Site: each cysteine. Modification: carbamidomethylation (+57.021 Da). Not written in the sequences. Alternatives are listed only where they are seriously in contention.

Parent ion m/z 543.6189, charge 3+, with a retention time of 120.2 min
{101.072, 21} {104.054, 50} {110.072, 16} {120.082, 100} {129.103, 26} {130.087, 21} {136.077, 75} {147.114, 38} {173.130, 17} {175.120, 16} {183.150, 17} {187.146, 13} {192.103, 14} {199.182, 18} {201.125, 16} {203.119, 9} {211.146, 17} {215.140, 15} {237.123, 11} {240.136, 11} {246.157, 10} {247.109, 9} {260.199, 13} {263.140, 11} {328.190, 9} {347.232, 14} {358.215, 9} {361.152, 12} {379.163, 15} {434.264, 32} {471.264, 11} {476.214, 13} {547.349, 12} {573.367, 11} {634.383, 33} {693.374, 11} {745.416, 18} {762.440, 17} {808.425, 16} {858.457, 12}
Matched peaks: 101.07 -> imm(Q), 104.05 -> imm(M), 120.08 -> imm(F), 129.10 -> y1-H2O, 130.09 -> y1-NH3, 136.08 -> imm(Y), 147.11 -> y1, 173.13 -> internal-SI-CO, 183.15 -> internal-PL-CO, 201.13 -> internal-SI, 211.15 -> internal-PL, 237.12 -> a2, 247.11 -> b2-H2O, 260.20 -> y2, 347.23 -> y3, 358.22 -> internal-PLF, 361.15 -> b3-H2O, 379.16 -> b3, 434.26 -> y4, 476.21 -> b4, 547.35 -> y5, 634.38 -> y6, 745.42 -> y7-NH3, 762.44 -> y7
Interpretation: YTNPLFMQSISSLK (0.99)
Modified residues: none
Calculated monoisotopic mass: 1627.8280 Da
Share of listed intensity explained: 75%
Bonds covered: 9 of 13

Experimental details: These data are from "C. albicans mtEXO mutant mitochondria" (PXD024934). The sample was sourced from Candida albicans. The digestion used trypsin. Spectra from LTQ Orbitrap Elite, fragmentation method HCD.